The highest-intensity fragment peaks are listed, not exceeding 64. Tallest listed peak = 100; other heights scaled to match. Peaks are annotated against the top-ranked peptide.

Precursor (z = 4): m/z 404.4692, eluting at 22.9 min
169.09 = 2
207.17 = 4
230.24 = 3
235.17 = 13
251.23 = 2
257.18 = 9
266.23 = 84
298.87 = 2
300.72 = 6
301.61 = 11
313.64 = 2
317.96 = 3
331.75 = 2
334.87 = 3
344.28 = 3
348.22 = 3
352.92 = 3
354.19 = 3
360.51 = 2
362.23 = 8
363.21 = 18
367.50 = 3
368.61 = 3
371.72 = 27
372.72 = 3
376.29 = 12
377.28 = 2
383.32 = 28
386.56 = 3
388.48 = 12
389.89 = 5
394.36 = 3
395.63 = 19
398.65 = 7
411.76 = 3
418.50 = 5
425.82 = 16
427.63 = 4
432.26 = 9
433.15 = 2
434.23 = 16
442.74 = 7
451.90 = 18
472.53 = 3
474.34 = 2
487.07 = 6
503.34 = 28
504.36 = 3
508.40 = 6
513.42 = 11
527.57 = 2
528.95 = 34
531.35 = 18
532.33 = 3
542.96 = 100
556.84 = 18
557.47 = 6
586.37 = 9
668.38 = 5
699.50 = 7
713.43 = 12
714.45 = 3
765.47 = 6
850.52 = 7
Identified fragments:
b8++: 542.96
y5++: 266.23
b3+: 503.34
y7++: 383.32
y10+++: 371.72
y11+++: 395.63
y3+: 363.21
y10++: 556.84
y8++: 451.90
y5+: 531.35
y4+: 434.23
b6++: 425.82
b5+: 713.43
y8+++: 301.61
b2+: 432.26
b6+: 850.52
y7+: 765.47
y9++: 508.40
y6+: 668.38
b3+ isotope: 504.36
y5+ isotope: 532.33
y6++: 334.87
b5+ isotope: 714.45
b7++: 474.34
b2+ isotope: 433.15
Peptide: (tmt)-AMAPLHPHPAGMR (confidence 0.99)
PTMs: a TMT 6/10/11-plex tag on the N-terminus
Elemental formula: C68[13C]4H116N21[15N]O16S2
Calculated mass: 1613.8486 Da
Precursor mass error: -0.5 ppm
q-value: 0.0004
Neutral mass: 1613.848 Da
Residues the ladder does not order: A1-M2, G11-R13

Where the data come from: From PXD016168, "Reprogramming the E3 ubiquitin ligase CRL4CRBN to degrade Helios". The sample was prepared from Homo sapiens. Sample details: run type: fraction series; strain: Jurkat; material: cells; health: T-cell acute lymphoblastic leukemia cell line; time: 4 hours; tmt channels: vehicle (DMSO) x3, ALV1 1 µM, ALV2 1 µM; fraction: 22. Proteolysis was carried out with trypsin. Instrument: Orbitrap Fusion Lumos; fragmentation: CID. Fragment masses are of low resolution, good to about 0.5 m/z.